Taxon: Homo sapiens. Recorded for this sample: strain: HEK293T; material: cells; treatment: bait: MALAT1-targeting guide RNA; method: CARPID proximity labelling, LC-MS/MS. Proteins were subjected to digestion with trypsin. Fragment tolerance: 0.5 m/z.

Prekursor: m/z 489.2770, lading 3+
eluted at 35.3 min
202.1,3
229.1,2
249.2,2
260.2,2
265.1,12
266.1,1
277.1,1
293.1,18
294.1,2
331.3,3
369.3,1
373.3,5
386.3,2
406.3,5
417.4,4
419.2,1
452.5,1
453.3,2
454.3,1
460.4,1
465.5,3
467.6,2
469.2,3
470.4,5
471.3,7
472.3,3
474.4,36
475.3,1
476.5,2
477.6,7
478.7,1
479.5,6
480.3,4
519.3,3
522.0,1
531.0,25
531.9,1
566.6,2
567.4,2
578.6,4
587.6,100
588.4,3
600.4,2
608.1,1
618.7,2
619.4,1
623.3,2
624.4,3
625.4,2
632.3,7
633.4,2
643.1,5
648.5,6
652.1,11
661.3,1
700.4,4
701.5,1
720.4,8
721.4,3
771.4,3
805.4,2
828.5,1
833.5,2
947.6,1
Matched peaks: 600.4 = y5, 474.4 = y8++ +PLH, 531.0 = y9++ +L, 587.6 = y10++ +I, 652.1 = y11++ +Q(deam), 293.1 = b2 +YQ(deam), 406.3 = b3 +I, 519.3 = b4 +L, 720.4 = y6-NH3, 265.1 = a2, 721.4 = y6-NH3 isotope
Candidates: {"YQ(deam)ILPLHSQIPR": "very high"}
Mods: deamidation on Q2 | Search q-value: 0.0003 | Organism: Homo sapiens | Measured neutral mass: 1464.809 Da | Residues whose order the peaks leave open: P5-H7, S8-R12